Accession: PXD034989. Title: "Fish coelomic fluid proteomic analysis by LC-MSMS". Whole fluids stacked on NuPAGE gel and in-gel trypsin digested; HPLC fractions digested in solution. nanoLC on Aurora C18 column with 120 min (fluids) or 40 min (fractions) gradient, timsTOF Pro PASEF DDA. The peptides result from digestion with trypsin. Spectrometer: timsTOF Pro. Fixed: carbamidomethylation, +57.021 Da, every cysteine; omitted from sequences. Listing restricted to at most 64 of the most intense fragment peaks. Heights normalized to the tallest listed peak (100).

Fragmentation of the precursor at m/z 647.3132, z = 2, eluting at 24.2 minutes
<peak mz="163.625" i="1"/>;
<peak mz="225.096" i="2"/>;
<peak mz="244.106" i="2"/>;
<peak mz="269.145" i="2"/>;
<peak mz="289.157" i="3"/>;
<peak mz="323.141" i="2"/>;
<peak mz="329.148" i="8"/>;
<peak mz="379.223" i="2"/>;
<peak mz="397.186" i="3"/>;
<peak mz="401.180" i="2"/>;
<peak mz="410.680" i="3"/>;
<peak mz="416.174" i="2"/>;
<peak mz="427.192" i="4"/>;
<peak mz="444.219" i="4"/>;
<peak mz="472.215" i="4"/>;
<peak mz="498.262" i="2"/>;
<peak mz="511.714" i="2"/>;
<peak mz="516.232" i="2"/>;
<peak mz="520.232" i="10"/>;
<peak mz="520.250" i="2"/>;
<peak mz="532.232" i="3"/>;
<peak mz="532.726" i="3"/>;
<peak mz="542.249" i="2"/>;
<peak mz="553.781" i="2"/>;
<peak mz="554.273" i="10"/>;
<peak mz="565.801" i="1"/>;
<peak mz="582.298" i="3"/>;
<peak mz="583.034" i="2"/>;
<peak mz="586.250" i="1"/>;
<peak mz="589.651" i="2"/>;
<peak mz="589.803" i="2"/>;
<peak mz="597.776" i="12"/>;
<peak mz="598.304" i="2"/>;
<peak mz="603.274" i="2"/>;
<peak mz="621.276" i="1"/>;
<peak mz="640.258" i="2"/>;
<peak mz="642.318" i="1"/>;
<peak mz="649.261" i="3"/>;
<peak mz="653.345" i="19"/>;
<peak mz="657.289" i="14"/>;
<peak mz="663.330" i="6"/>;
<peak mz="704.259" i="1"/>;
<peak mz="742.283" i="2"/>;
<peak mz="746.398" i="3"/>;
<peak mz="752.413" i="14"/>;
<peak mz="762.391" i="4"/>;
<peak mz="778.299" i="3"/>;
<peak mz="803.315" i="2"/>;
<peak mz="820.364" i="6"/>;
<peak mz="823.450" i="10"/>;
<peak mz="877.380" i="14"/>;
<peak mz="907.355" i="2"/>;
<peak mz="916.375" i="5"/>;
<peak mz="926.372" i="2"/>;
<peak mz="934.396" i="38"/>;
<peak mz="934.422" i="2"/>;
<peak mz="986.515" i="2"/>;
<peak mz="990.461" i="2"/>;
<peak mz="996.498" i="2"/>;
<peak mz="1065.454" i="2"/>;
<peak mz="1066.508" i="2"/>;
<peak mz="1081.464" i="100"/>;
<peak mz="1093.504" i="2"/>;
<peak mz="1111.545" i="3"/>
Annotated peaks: 520.232 = y4, 657.289 = y5 +H, 329.148 = y5++, 410.680 = y6++ +Y, 877.380 = y7 +G, 934.396 = y8 +G, 1081.464 = y9 +F, 597.776 = y10++ +I, 990.461 = b9, 416.174 = y3-NH3, 640.258 = y5-NH3, 916.375 = y8-H2O, 532.232 = y9-H2O++, 532.726 = y9-NH3++, 225.096 = HS internal
Peptide: VIFGGYHSEER 0.99
Modifications: none
Chemical formula: C58H84N16O18
Calculated mass: 1292.6149 Da
Precursor error: -2.4 ppm
Protein: Complement component c3b, tandem duplicate 2 (LOC116065646, A0A8C9XMR8)
Residues whose order the peaks leave open: S8-E9, E10-R11